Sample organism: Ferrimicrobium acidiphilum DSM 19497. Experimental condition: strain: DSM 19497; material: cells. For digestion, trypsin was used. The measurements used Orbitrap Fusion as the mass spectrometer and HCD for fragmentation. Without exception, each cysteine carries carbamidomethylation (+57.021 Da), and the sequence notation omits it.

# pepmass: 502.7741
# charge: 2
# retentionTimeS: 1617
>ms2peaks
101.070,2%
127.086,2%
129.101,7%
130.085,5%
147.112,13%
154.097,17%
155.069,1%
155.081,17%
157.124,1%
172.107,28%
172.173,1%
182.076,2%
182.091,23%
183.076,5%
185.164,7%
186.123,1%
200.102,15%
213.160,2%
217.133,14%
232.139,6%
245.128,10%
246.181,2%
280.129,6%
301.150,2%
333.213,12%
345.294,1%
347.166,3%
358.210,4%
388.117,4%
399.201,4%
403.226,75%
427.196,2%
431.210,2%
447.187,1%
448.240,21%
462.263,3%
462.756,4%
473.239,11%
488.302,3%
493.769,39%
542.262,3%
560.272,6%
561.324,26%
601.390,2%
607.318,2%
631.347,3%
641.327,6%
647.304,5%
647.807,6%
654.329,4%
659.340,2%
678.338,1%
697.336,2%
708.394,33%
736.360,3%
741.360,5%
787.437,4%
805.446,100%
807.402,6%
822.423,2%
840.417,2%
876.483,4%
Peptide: QAPFIDSVK
Certainty: 99%
Other contenders: -
Formula: C46H73N11O14; Error: -0.2 ppm; Share of listed intensity explained: 80%; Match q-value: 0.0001; Taxon: Ferrimicrobium acidiphilum; Residues whose order the peaks leave open: none
Peak annotations: 101.070: a1; 129.101: y1-H2O; 130.085: y1-NH3; 147.112: y1; 172.107: a2; 182.091: b2-H2O; 183.076: b2-NH3; 200.102: b2; 217.133: internal PF-CO; 245.128: internal PF; 246.181: y2; 280.129: b3-NH3; 333.213: y3; 358.210: internal PFI; 403.226: y7++; 427.196: b4-NH3; 431.210: y4-NH3; 448.240: y4; 473.239: internal PFID; 493.769: precursor-H2O++; 560.272: internal PFIDS; 561.324: y5; 654.329: b6-H2O; 659.340: internal PFIDSV; 708.394: y6; 741.360: b7-H2O; 787.437: y7-H2O; 805.446: y7; 840.417: b8-H2O; 876.483: y8